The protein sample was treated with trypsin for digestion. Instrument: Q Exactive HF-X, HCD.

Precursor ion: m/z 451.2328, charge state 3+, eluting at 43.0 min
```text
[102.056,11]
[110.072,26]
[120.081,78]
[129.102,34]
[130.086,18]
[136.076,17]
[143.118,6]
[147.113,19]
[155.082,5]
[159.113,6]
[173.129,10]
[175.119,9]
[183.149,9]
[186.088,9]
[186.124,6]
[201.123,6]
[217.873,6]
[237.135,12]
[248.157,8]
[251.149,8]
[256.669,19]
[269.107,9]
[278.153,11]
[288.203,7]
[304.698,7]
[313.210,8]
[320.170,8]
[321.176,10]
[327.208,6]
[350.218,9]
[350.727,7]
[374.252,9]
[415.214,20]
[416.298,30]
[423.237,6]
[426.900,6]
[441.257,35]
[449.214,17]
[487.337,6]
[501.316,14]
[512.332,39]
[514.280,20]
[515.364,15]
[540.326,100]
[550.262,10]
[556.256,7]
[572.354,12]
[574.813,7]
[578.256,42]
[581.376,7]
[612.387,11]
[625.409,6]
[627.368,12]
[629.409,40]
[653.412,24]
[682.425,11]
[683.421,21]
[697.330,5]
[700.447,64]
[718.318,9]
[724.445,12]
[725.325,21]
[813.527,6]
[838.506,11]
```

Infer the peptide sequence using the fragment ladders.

A neutral mass of 1350.677 Da follows from the precursor at m/z 451.2328 with charge 3+.

The y series is read from the C-terminus and starts from water plus a proton (19.018):
y1 147.113: +128.095 = K
y2 278.153: +131.040 = M
y3 415.214: +137.061 = H
y4 514.280: +99.066 = V
y5 627.368: +113.088 = L/I
MH+ exceeds the last y ion by 724.32, corresponding to a gap, not read here

From a start of one proton (1.007), the b ions read from the N-terminal end:
b2 320.170: +319.163 = a gap that fits R + Y (order open)
b3 449.214: +129.044 = E
b4 578.256: +129.042 = E
b5 725.325: +147.069 = F

Reading, N- to C-terminus: [gap 319.163]EEFLVHMK (unresolved stretches are given as masses). Any L could be I.

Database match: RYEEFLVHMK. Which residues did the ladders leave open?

- RY: calculated 319.164, observed 319.163
Whole peptide: calculated 1350.675 Da, measured 1350.677.

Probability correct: 99%
Peak identities: 102.056 (imm. E), 110.072 (imm. H), 120.081 (imm. F), 129.102 (y1-H2O), 130.086 (y1-NH3), 136.076 (imm. Y), 147.113 (y1), 278.153 (y2), 320.170 (b2), 350.218 (internal LVH), 415.214 (y3), 449.214 (b3), 514.280 (y4), 550.262 (a4), 578.256 (b4), 627.368 (y5), 697.330 (a5), 725.325 (b5)
Another precursor seems to contribute: GRLNVLANVIRK/3 at m/z 451.62, with 416.298 (y3), 441.257 (b4), 515.364 (y4), 540.326 (b5), 629.409 (y5), 653.412 (b6), 700.447 (y6), 724.445 (b7), 813.527 (y7)